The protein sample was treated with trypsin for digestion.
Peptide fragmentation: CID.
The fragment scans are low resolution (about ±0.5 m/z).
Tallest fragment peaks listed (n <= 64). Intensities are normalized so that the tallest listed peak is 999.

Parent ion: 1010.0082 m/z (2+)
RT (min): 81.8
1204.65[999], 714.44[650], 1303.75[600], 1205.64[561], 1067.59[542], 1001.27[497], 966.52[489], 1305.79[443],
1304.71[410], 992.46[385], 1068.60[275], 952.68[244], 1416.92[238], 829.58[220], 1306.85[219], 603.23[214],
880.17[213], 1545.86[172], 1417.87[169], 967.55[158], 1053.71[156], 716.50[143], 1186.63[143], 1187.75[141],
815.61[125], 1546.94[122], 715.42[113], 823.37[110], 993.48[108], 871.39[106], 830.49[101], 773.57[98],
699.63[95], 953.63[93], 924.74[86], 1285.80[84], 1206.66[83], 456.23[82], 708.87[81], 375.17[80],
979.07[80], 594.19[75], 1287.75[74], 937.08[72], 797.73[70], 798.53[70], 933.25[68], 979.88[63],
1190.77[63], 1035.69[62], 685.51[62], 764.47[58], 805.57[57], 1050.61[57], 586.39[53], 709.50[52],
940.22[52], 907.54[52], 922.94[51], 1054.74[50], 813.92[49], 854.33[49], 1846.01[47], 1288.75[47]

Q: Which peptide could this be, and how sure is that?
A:
1) FINVEIVHTHDYASFAR (99%)

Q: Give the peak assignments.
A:
1204.65 → y_10+
714.44 → y_6+
1303.75 → y_11+
1205.64 → y_10+ M+1
1067.59 → y_9+
1001.27 → precursor-H2O++
966.52 → y_8+
1305.79 → b_11+
1304.71 → y_11+ M+1
1068.60 → y_9+ M+1
952.68 → b_8+
1416.92 → y_12+
829.58 → y_7+
1306.85 → b_11+ M+1
603.23 → y_10++ or b_5+
880.17 → y_15++
1545.86 → y_13+
1417.87 → y_12+ M+1
967.55 → y_8+ M+1
1053.71 → b_9+
716.50 → b_6+
1186.63 → y_10-H2O+
815.61 → b_7+
1546.94 → y_13+ M+1
715.42 → y_6+ M+1
823.37 → y_14++
830.49 → y_7+ M+1
773.57 → y_13++
699.63 → b_6-NH3+
953.63 → b_8+ M+1
1285.80 → y_11-H2O+
456.23 → b_4-H2O+
708.87 → y_12++
375.17 → b_3+
1287.75 → b_11-H2O+
797.73 → b_7-H2O+
1190.77 → b_10+
1035.69 → b_9-H2O+
764.47 → y_13-H2O++
1050.61 → y_9-NH3+
586.39 → b_5-NH3+
1054.74 → b_9+ M+1

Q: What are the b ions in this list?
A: b3, b6, b7, b8, b9, b10 and b11.

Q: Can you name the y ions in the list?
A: y6, y7, y8, y9, y10, y11, y12, y13, y14 and y15.

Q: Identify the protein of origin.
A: Bifunctional autolysin (atl, P0C5Z8), residues 319 to 335 (shared; other genes: 17).